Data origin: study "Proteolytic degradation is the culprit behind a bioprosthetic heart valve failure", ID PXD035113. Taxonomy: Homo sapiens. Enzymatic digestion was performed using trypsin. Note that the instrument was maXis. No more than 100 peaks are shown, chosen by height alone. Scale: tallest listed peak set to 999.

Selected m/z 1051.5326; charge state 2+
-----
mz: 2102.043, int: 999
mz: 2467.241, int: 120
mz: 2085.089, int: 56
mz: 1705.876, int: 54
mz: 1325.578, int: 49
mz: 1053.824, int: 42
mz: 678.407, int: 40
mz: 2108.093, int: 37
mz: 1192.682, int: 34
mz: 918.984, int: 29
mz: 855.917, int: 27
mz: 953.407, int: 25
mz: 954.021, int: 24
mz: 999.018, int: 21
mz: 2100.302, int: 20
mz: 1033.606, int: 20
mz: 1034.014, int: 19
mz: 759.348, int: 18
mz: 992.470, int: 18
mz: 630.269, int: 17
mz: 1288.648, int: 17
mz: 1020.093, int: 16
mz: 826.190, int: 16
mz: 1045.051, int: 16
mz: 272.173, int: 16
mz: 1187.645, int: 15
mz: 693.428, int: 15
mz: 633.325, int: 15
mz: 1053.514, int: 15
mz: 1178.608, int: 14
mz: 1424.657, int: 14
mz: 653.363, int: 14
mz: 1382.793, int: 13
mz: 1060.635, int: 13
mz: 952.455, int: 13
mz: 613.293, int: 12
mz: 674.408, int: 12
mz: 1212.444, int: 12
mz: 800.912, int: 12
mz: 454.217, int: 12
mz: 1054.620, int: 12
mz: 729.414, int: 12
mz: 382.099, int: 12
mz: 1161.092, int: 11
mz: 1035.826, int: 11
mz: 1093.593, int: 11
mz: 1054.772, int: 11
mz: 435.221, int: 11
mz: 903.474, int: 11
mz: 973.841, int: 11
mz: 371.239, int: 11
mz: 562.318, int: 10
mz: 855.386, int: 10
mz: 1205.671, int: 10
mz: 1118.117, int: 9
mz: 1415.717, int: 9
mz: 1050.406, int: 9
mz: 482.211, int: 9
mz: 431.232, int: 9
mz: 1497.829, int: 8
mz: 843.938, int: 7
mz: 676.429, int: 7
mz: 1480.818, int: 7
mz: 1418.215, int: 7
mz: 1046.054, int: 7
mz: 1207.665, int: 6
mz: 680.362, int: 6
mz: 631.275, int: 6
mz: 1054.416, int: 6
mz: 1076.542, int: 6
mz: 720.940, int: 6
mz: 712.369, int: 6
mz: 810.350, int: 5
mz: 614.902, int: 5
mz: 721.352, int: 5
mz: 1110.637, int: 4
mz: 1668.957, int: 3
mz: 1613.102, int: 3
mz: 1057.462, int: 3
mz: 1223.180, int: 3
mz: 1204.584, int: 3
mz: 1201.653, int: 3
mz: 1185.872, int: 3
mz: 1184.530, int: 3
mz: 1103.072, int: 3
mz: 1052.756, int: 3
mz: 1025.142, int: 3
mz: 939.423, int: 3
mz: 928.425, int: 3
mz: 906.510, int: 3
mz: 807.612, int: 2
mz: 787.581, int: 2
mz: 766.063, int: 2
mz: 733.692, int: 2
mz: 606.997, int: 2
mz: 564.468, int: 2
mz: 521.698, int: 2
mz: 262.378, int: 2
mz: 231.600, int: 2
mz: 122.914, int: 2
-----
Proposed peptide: SYFPESWLWEVH(+57.02)LVPR (tentative)
Neutral mass: 2101.051 Da
Peak labels: 272.173 = y2, 371.239 = y3, 678.407 = y5, 843.938 = y13-H2O++, 906.510 = y7, 999.018 = y15-H2O++, 1325.578 = b10, 1424.657 = b11